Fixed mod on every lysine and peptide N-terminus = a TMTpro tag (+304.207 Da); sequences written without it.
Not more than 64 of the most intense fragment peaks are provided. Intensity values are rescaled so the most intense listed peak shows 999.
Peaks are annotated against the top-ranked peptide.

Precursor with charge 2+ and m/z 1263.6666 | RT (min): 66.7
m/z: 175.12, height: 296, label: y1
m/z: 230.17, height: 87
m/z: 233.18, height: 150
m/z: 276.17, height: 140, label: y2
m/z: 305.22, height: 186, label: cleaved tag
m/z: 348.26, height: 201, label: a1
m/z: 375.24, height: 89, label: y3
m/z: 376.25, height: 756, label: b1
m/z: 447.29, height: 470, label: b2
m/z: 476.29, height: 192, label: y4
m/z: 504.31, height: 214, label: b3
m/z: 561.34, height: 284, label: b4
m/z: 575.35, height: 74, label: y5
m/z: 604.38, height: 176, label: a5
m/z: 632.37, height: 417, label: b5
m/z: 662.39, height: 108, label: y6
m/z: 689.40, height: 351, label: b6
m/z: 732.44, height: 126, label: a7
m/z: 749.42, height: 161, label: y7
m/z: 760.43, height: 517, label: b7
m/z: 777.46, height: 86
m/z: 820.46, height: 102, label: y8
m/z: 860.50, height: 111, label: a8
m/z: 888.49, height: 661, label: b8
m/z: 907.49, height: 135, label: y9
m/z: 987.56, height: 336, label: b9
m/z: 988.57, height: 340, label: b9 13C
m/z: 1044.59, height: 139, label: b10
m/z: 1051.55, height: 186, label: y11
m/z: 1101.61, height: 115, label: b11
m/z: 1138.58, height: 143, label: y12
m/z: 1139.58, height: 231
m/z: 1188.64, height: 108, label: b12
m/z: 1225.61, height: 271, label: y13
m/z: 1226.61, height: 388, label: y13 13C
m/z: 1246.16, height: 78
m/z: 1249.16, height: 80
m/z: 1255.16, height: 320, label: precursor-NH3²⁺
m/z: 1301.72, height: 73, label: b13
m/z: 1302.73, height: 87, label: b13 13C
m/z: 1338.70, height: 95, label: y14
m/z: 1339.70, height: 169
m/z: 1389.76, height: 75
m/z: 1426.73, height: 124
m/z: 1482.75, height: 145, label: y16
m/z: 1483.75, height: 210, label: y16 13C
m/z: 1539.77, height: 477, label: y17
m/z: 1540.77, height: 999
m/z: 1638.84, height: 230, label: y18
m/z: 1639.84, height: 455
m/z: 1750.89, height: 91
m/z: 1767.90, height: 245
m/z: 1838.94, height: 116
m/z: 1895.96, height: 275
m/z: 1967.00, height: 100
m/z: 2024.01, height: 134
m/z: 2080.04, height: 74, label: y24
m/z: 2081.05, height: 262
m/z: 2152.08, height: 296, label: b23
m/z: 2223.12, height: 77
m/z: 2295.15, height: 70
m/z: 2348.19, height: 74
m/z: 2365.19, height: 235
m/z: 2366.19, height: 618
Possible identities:
#1 AAGGAGAQVGGSISSGSSASSVTVTR - 0.99
Chemical formula: C96[13C]7H177N31[15N]2O40
Intensity explained: 67%
Neutral mass: 2525.319 Da
Order taken from the database: G16-S17

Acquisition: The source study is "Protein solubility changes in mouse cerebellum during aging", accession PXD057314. Organism of origin: Mus musculus. Recorded for this sample: run type: fraction series; material: cerebellum; fraction: 54. The peptides come from proteins digested with trypsin. Fragmentation: HCD; instrument: Orbitrap Exploris 480.